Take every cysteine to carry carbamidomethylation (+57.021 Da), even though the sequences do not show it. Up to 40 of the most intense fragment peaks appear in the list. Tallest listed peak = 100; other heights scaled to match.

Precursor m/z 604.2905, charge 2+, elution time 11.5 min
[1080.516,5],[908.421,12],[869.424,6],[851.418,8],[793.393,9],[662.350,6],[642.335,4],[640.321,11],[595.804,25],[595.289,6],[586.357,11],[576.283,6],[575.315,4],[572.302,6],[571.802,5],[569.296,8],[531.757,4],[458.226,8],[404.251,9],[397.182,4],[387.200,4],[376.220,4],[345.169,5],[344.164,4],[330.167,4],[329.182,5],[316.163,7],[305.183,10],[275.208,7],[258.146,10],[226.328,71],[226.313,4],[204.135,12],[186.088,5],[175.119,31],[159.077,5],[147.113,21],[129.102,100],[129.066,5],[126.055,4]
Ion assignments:
129.10: y1-H2O
147.11: y1
204.14: y2
305.18: y3
376.22: y4
397.18: b5-H2O
575.32: y6
595.29: prec-H2O++
662.35: y7
793.39: y8
908.42: y9
Sequences that fit:
  GGGKDMSAQATGK (confidence 99%)
Modifications: none
Molecular formula: C47H82N16O19S
Mass error: +0.1 ppm
Matched intensity: 40%
Bond coverage: 8 of 12
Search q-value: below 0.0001
Source protein: Alanine--tRNA ligase, cytoplasmic (Aars1, P50475)
Protein's organism: Rattus norvegicus
Neutral mass: 1206.566 Da

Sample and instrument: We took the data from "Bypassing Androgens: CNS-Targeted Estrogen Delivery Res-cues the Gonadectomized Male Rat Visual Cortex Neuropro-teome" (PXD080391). The sample under study is from Rattus norvegicus. Digestion protease: trypsin. Measurements were performed with Orbitrap Exploris 480 as the instrument.